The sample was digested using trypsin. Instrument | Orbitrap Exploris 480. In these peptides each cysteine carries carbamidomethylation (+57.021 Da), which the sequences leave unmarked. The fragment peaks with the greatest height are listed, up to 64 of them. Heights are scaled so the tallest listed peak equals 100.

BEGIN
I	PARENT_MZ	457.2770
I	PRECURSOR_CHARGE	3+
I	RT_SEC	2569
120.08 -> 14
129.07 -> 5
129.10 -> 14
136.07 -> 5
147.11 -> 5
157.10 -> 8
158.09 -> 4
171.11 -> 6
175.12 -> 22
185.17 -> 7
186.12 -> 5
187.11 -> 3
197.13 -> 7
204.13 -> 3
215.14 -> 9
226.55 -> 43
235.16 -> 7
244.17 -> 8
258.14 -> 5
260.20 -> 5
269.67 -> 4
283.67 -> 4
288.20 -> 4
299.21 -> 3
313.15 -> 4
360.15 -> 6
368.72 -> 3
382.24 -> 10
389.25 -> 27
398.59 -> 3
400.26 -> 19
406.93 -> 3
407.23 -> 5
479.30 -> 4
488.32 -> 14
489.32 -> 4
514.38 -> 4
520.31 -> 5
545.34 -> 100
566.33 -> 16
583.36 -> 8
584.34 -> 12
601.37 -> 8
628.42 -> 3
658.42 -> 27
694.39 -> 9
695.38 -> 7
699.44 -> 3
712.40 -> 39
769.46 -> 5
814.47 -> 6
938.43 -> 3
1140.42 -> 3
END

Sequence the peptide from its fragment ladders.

The 3+ precursor ion, m/z 457.2770, has neutral mass 1368.809 Da.

y series, read from the C-terminus, beginning at water plus a proton (19.018):
y1 175.12: +156.10 = R
y2 288.20: +113.08 = L/I
y3 389.25: +101.05 = T
y4 488.32: +99.07 = V
y5 545.34: +57.02 = G
y6 658.42: +113.08 = L/I
From the last y ion to the whole peptide (MH+): 711.40 = a gap, left open

b series (read from the N-terminus; start 1.007, a proton):
b2 186.12: +185.11 = possibly G + K
b3 299.21: +113.09 = L/I
b4 400.26: +101.05 = T
b6 584.34: +184.08 = possibly P + S
b7 712.40: +128.06 = Q

From these steps alone: <185.11>LT<184.08>QLGVTLR. Read L as L or I.

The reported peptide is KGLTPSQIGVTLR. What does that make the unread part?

185.11 = KG (calculated 185.116)
184.08 = PS (calculated 184.085)
Whole peptide: calculated 1368.809 Da, measured 1368.809.

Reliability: 99%
Fragment assignments: 129.10 [int GV-CO]; 157.10 [int GV]; 158.09 [y1-NH3]; 171.11 [int GL]; 175.12 [y1]; 186.12 [b2]; 197.13 [int LT-H2O]; 215.14 [int LT]; 258.14 [int GVT]; 283.67 [b6-H2O++]; 288.20 [y2]; 299.21 [b3]; 313.15 [int PSQ]; 382.24 [b4-H2O]; 389.25 [y3]; 400.26 [b4]; 479.30 [b5-H2O]; 488.32 [y4]; 545.34 [y5]; 566.33 [b6-H2O]; 584.34 [b6]; 658.42 [y6]; 694.39 [b7-H2O]; 695.38 [b7-NH3]; 712.40 [b7]; 769.46 [y7-NH3]